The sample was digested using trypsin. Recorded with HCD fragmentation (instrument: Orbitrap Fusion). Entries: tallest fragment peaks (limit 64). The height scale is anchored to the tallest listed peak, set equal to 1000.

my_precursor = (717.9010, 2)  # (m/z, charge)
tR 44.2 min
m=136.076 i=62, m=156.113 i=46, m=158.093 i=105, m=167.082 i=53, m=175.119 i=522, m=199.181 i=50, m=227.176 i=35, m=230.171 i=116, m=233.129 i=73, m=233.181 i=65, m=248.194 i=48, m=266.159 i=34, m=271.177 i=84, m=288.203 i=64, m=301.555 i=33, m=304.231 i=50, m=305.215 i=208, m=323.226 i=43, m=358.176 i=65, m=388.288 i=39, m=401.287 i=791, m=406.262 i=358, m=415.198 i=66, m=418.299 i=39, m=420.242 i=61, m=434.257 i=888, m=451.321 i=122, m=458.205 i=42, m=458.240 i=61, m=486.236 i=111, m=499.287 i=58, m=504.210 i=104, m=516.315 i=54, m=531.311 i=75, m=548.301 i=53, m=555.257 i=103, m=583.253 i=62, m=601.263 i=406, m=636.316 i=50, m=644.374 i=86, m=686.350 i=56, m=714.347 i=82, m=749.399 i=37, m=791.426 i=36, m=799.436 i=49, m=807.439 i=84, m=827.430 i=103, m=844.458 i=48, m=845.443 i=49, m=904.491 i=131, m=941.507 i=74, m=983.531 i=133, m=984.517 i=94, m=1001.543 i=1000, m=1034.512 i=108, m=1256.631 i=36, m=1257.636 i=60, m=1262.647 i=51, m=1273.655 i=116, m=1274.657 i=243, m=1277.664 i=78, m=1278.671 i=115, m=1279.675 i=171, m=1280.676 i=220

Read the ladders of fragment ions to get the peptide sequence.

The neutral mass is 1433.787 Da for the 2+ precursor at m/z 717.9010.

The y ladder begins at 19.018 (water plus a proton) and is read from the C-terminus:
y1 175.119: +156.101 = R
y2 288.203: +113.084 = L/I
y3 401.287: +113.084 = L/I
y4 516.315: +115.028 = D
y 644.374: +128.059 = possibly Q, or A + G
y 807.439: +163.065 = Y
y 904.491: +97.052 = P
y 1001.543: +97.052 = P
Going from the last y ion to the whole peptide (MH+): 433.25 = E with the terminal +304.21

b series | from N-terminus | start H+ (1.007):
b1 434.257: +433.250 = E with the terminal +304.21
b2 531.311: +97.054 = P
b4 791.426: +260.115 = possibly L/I + M(+15.99), or P + Y
b 1034.512: +243.086 = possibly D + Q, or E + N, or G + W
Mass difference, last b ion to MH+ minus H2O: 382.27 = residues left unassigned

These steps get as far as [+304.2071]-EPPY[128.059 Da]DLLR, leaving the gaps open. L stands for leucine or isoleucine, which have the same mass.

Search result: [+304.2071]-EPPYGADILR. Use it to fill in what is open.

128.059: GA, 128.059 by calculation
Calculated mass 1433.784 Da; observed 1433.787 Da.

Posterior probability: 99%
Labelled peaks:
- 136.08: Imm-Y
- 158.09: y1-NH3
- 175.12: y1
- 199.18: internal-IL-CO
- 227.18: internal-IL
- 271.18: y2-NH3
- 288.20: y2
- 305.22: tag ion
- 358.18: internal-PPY
- 401.29: y3
- 406.26: a1
- 415.20: internal-PPYG
- 434.26: b1
- 486.24: internal-PPYGA
- 499.29: y4-NH3
- 504.21: internal-PYGAD
- 516.32: y4
- 531.31: b2
- 601.26: internal-PPYGAD
- 644.37: y6
- 791.43: b4
- 807.44: y7
- 904.49: y8
- 983.53: y9-H2O
- 984.52: y9-NH3
- 1001.54: y9
- 1034.51: b7